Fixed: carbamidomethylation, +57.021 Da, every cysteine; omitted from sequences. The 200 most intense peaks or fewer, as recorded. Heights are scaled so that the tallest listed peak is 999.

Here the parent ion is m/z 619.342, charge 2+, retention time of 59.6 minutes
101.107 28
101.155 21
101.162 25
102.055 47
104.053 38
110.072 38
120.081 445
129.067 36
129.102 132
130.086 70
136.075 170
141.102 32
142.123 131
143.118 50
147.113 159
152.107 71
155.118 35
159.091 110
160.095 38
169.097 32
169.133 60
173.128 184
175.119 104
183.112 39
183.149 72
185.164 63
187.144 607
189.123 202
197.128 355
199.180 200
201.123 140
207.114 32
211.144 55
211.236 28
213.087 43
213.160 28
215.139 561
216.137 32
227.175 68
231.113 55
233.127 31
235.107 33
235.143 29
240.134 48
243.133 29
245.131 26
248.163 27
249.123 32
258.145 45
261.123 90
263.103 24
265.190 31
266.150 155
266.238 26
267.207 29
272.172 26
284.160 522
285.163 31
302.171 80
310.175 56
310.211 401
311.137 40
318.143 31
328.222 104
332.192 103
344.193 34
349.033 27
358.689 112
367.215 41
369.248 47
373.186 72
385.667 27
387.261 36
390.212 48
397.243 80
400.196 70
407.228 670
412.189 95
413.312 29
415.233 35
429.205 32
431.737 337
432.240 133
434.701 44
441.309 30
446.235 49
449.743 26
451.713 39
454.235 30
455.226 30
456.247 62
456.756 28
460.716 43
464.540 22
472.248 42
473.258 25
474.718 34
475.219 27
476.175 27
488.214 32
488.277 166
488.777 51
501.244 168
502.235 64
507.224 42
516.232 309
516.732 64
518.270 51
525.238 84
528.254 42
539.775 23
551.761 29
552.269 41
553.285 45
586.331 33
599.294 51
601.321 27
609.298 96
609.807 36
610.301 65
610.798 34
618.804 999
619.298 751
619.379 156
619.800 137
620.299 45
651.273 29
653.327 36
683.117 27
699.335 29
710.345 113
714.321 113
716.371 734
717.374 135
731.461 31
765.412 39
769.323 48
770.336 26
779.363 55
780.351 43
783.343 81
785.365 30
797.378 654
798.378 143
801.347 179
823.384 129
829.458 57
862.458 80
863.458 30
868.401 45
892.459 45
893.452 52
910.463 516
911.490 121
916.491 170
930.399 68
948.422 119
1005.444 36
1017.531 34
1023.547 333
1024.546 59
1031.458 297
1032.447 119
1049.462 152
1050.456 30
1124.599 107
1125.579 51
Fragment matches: Imm-K at 101.11, y1-18 at 129.10, y1-17 at 130.09, Imm-Y at 136.08, y1 at 147.11, a2 at 187.14, b2-18 at 197.13, b2 at 215.14, y2-17 at 258.15, int(LST-18) at 284.16, int(LST-18) M+1 at 285.16, int(LST) at 302.17, b3-18 at 310.21, b3 at 328.22, y3 at 332.19, a4 at 413.31, y4-17 at 429.21, b4 at 441.31, y4 at 446.24, y5 at 609.30, y5 M+1 at 610.30, y6 at 710.35, y7-18 at 779.36, y7-17 at 780.35, y7 at 797.38, y7 M+1 at 798.38, y8-18 at 892.46, y8 at 910.46, y9 at 1023.55, y9 M+1 at 1024.55, y10 at 1124.60
Assignment: ITILSTYNGQK
Confidence in the match: almost certain
Mods: none
Monoisotopic mass: 1236.6714 Da
Matched intensity: 32%
Cleavages seen: 9 of 10
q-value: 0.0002
Precursor neutral mass: 1236.669 Da
Residues whose order the peaks leave open: G9-Q10

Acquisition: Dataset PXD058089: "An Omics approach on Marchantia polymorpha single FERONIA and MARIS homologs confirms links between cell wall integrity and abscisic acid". The sample material stems from Marchantia polymorpha. The sample: run type: fraction series; material: thallus with rhizoids; pooled conditions: Tak-1, Tak-2, Mpfer-1, Mpmri-1; extract: strong cation exchange fractionation; fraction: SCX fraction 6. Digestion protease: trypsin. Data were collected with HCD fragmentation on Q Exactive Plus.